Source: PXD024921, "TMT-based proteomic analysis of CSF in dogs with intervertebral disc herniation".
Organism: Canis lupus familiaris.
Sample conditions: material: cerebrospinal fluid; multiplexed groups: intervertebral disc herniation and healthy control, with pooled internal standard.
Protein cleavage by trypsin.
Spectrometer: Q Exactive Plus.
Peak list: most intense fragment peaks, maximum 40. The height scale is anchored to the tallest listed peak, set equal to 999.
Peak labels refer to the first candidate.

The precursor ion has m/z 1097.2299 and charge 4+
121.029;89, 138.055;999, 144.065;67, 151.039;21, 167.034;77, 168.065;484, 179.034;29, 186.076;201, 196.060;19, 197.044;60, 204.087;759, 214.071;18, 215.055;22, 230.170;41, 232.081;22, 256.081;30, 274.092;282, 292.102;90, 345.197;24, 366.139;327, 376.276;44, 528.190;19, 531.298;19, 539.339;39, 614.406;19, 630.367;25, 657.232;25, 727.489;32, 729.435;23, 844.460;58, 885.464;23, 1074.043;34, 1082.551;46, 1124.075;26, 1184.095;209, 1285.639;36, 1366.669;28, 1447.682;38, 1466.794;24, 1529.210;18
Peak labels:
oxonium HexNAc fragment 138.06
oxonium HexNAc 204.09
oxonium HexNAc-2H2O 168.07
oxonium HexHexNAc 366.14
oxonium NeuAc-H2O 274.09
Y1(2+) 1184.10
oxonium HexNAc-H2O 186.08
oxonium NeuAc 292.10
oxonium HexNAc fragment 144.07
b6 844.46
Y0(2+) 1082.55
y1 376.28
cleaved tag 230.17
y2 539.34
Y4(2+) 1447.68
Y2(2+) 1285.64
b11 1366.67
oxonium HexHexNAcNeuAc 657.23
b4 630.37
b1 345.20
y5 885.46
b5 729.44
oxonium Hex2HexNAc 528.19
b3 531.30
Hits:
- [TMT6plex]-DVSVVDSANYSC[Carbamidomethyl]VYK[TMT6plex] plus an N-glycan near 2222 Da; its composition is open: fairly high, 90%